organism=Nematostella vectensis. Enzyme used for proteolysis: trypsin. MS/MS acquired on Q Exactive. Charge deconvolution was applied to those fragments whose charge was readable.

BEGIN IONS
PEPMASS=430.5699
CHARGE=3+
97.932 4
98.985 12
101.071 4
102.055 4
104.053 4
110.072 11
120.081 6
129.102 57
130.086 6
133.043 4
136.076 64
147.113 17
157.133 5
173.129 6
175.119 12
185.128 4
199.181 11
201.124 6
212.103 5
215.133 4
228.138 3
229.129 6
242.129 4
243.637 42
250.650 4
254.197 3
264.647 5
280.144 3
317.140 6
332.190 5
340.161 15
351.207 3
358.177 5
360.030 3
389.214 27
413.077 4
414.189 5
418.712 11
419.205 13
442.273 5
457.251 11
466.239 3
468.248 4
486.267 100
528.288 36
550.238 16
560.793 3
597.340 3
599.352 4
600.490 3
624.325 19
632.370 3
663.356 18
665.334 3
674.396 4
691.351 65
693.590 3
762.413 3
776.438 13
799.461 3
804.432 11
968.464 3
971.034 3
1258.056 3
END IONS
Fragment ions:
y1 +K	147.11
y3 +GQ	332.19
y4 +G	389.21
y5 +P	486.27
y5²⁺	243.64
y6 +L	599.35
y7 +Y	762.41
b4	457.25
b4²⁺	229.13
b5 +A	528.29
b5²⁺	264.65
b6 +Y	691.35
b7 +L	804.43
y1-H2O	129.10
y1-NH3	130.09
a6	663.36
a7	776.44
int PGG	212.10
int PGGQ	340.16
immonium Q	101.07
immonium Y	136.08
Proposed peptide: SRNVAYLPGGQK
Estimated confidence: 99%
Competing matches: none close
PTMs: none
Elemental formula: C56H92N18O17
Intensity explained: 68%
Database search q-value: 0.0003
Species: Nematostella vectensis
Neutral mass: 1288.688 Da
Residues the ladder does not order: S1-V4, G10-Q11